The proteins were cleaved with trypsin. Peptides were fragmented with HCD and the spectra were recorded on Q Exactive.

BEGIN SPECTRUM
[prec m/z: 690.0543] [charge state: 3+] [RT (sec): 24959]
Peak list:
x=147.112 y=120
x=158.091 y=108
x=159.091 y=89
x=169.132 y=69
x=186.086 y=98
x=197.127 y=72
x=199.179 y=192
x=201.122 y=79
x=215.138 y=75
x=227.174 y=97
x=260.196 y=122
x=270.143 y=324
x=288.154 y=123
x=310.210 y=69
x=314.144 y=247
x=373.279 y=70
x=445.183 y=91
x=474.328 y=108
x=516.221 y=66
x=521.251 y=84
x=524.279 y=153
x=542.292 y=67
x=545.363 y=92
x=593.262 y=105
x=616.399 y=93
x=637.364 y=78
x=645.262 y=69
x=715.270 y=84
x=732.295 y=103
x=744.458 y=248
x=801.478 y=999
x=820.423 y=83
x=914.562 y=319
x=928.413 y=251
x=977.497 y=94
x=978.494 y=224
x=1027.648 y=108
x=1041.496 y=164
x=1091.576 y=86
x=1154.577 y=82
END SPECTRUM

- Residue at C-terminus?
  That is lysine (K).

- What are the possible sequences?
  NAQMAESPVLLIGGAAATLLK
Probability correct: 0.99

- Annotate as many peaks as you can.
  147.112 y1 +K | 260.196 y2 +L | 373.279 y3 +L | 474.328 y4 +T | 545.363 y5 +A | 616.399 y6 +A | 744.458 y8 +GA | 801.478 y9 +G | 914.562 y10 +I | 1027.648 y11 +L | 186.086 b2 +NA | 314.144 b3 +Q | 445.183 b4 +M | 516.221 b5 +A | 645.262 b6 +E | 732.295 b7 +S | 928.413 b9 +PV | 1041.496 b10 +L | 1154.577 b11 +L | 715.270 b7-NH3 | 158.091 a2 | 169.132 internal-PV-CO | 197.127 internal-PV | 199.179 internal-LL-CO | 215.138 internal-TL | 227.174 internal-LL | 310.210 internal-PVL

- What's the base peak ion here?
  m/z 801.478 is labelled y9, which refers to the last 9 residues (GGAAATLLK), charge 1+.

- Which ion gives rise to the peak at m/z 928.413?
  m/z 928.413 = b9; the first 9 residues (NAQMAESPV), charge 1+.

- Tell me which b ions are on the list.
  b2, b3, b4, b5, b6, b7, b9, b10 and b11.